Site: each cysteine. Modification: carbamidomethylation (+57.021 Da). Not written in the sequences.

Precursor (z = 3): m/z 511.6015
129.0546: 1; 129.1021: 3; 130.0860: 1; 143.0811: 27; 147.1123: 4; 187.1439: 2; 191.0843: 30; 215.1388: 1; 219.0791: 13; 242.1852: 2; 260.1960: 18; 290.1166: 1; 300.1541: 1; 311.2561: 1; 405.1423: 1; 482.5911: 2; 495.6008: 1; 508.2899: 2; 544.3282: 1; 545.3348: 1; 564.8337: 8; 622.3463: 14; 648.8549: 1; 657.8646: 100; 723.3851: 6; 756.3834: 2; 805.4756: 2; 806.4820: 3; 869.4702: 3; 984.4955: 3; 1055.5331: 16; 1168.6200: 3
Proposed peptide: SMADILLREEDLK - firm, 99%
Modifications: none; Calculated monoisotopic mass: 1531.7916 Da; Matched intensity: 76%; Backbone bonds with an ion: 7 of 12; From protein: Protein VAC14 homolog (VAC14, Q08AM6); Residues: 568-580; Protein's organism: Homo sapiens
Matched peaks: 129.10 (y1-H2O), 130.09 (y1-NH3), 147.11 (y1), 191.08 (a2), 219.08 (b2), 242.19 (y2-H2O), 260.20 (y2), 290.12 (b3), 300.15 (int(ADI)), 405.14 (b4), 482.59 (y12 3+), 508.29 (y8 2+), 564.83 (y9 2+), 622.35 (y10 2+), 648.85 (y11-H2O 2+), 657.86 (y11 2+), 723.39 (y12 2+)

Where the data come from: Sample origin: Homo sapiens. Fragment ions were generated by HCD.